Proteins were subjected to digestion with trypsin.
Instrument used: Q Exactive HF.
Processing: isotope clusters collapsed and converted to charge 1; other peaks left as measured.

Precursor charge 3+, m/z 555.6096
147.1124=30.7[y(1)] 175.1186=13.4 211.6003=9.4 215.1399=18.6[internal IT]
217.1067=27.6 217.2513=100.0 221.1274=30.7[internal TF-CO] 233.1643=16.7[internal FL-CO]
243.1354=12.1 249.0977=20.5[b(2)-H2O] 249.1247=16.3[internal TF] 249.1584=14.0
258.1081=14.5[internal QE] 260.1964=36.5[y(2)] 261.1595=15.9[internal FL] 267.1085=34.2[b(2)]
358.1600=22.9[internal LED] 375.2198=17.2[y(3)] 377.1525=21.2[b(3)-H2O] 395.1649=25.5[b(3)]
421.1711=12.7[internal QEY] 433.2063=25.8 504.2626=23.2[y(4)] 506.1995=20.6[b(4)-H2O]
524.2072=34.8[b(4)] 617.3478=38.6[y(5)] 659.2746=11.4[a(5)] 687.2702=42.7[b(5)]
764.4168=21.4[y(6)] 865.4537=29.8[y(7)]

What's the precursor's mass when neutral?
M = (m/z − 1.00728) × 3 = 1663.807 Da.

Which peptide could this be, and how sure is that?
EHQEYITFLEDLK
Match probability: 99%

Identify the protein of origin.
Complement component 1 Q subcomponent-binding protein, mitochondrial (C1QBP, Q07021), residues 264 to 276.

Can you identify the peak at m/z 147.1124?
m/z 147.1124 is due to y(1), that is, the last residue (K), charge 1+.

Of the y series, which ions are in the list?
y1, y2, y3, y4, y5, y6 and y7.

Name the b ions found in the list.
b2, b3, b4 and b5.